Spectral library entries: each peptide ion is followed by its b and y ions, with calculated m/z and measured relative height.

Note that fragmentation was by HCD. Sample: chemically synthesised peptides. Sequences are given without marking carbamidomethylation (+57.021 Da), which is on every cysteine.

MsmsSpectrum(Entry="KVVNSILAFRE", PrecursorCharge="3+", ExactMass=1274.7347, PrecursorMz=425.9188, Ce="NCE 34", Mz=[148.060, 228.171, 261.637, 304.162, 318.179, 327.239, 441.282, 451.230, 522.267, 528.314, 635.351, 641.398, 754.482], height=[1, 2, 1, 4, 2, 6, 6, 30, 83, 42, 100, 14, 1], annotation=["y1", "b2", "y4²⁺", "y2", "y5²⁺", "b3", "b4", "y3", "y4", "b5", "y5", "b6", "b7"])

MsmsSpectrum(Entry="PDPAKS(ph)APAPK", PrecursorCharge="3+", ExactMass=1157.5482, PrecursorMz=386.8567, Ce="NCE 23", Mz=[147.113, 206.631, 213.087, 244.166, 255.140, 338.639, 381.177, 412.255, 473.742, 483.293, 509.272, 531.255, 650.291], height=[6, 10, 45, 20, 10, 4, 22, 24, 100, 8, 8, 19, 5], annotation=["y1", "y4²⁺", "b2", "y2", "b5²⁺", "b6²⁺", "b4", "y4", "y9²⁺", "y5", "b5", "y10²⁺", "y6"])

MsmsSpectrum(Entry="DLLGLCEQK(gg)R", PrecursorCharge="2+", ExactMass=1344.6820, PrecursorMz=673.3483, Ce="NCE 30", Mz=[175.119, 229.118, 342.202, 399.224, 417.257, 417.698, 474.240, 502.751, 512.308, 545.315, 559.293, 615.835, 674.358, 834.389, 947.473, 1004.494, 1117.578], height=[10, 58, 9, 26, 4, 10, 11, 17, 7, 14, 44, 2, 21, 74, 21, 100, 18], annotation=["y1", "b2", "b3", "b4", "y2", "y5²⁺", "y6²⁺", "y7²⁺", "b5", "y3", "y8²⁺", "y9²⁺", "y4", "y5", "y6", "y7", "y8"])

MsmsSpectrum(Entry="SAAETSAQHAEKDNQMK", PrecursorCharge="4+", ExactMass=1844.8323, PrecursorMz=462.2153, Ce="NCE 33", Mz=[147.113, 159.076, 230.114, 278.153, 382.192, 404.527, 433.875, 442.199, 462.886, 482.232, 496.568, 520.255, 542.239, 550.761, 606.286, 614.791, 618.273, 635.282, 650.309, 693.825, 744.349, 763.377, 808.870, 892.419, 963.456, 1083.470, 1100.515], height=[23, 100, 12, 19, 4, 4, 6, 4, 12, 8, 8, 25, 8, 50, 35, 10, 4, 21, 44, 75, 94, 15, 15, 19, 31, 4, 21], annotation=["y1", "b2", "b3", "y2", "y6²⁺", "b12³⁺", "y11³⁺", "b9²⁺", "y12³⁺", "y8²⁺", "y13³⁺", "y4", "b11²⁺", "y9²⁺", "b12²⁺", "y10²⁺", "b7", "y5", "y11²⁺", "y12²⁺", "y13²⁺", "y6", "y14²⁺", "y7", "y8", "b11", "y9"])